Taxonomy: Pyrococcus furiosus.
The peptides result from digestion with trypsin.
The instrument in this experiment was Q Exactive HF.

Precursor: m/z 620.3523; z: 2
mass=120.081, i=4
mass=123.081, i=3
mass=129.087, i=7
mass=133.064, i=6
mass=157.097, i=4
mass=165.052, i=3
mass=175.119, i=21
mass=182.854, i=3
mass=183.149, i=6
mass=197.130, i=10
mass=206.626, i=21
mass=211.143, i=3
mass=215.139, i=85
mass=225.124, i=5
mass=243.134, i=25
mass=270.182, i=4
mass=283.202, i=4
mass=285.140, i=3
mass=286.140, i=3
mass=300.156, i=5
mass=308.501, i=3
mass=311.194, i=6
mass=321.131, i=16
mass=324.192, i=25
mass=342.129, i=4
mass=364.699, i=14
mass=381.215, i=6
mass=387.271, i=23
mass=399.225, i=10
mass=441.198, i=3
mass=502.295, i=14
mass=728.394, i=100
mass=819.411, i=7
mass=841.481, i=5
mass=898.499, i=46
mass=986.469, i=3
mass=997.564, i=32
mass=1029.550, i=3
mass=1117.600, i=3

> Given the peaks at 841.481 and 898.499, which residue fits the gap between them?
Peak-to-peak difference 57.018; matches glycine (G), residue mass 57.021.

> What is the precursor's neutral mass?
1238.690 Da, which is the difference m/z − 1.00728 multiplied by 2.

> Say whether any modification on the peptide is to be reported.
Nope.

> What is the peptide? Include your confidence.
EIVGLPEDVLR, 99%

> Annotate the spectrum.
728.394 y6 | 215.139 a2 | 898.499 y8 | 997.564 y9 | 243.134 b2 | 324.192 b3-18 | 387.271 y3 | 175.119 y1 | 502.295 y4 | 364.699 y6(2+) | 399.225 b4 | 381.215 b4-18 | 183.149 internal LP-28 | 841.481 y7 | 225.124 b2-18 | 270.182 internal IVG | 342.129 internal PED | 157.097 internal VG | 441.198 internal PEDV | 211.143 internal LP

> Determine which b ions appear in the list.
b2 and b4.

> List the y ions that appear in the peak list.
y1, y3, y4, y6, y7, y8 and y9.